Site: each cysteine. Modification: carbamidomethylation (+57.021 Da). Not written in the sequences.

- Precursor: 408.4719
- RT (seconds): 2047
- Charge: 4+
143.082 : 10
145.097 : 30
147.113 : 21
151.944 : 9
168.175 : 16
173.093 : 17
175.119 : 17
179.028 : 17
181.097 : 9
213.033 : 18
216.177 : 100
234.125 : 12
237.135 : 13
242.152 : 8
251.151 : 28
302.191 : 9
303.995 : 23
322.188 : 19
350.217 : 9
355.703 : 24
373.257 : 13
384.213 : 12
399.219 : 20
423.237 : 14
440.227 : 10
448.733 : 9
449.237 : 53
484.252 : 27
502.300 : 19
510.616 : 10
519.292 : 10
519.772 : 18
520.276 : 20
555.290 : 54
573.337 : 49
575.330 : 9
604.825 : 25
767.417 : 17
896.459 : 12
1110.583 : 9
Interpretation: TALHVAAAEGHAEVVR
Chance of being right: 99%
Modified residues: none
Intensity explained: 65%
Backbone bonds with an ion: 14 of 15
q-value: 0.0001
Organism: Danio rerio
Measured neutral mass: 1629.858 Da
Ions assigned:
- y11++, 555.290
- y13+++, 449.237
- y5+, 573.337
- a2+, 145.097
- internal-LH, 251.151
- y9++, 484.252
- y12++, 604.825
- y6++, 355.703
- y10++ 13C, 520.276
- y4+, 502.300
- internal-ALH, 322.188
- y10++, 519.772
- b2+, 173.093
- y1+, 175.119
- y7+, 767.417
- b4+, 423.237
- y3+, 373.257
- internal-HV, 237.135
- y8+, 896.459
- y7++, 384.213
- internal-AA, 143.082
- y15+++, 510.616
- b6-H2O+, 575.330
- y8++, 448.733
- internal-LHV, 350.217
- internal-VAA, 242.152

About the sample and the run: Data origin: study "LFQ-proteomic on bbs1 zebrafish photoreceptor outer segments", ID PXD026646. Origin (species): Danio rerio. The sample: material: photoreceptor outer segments (retina); genotype: bbs1 knockout; time: adult, 5 months; extract: sucrose gradient enriched outer segments. Digestion protease: trypsin. Spectra from Q Exactive HF, fragmentation method HCD.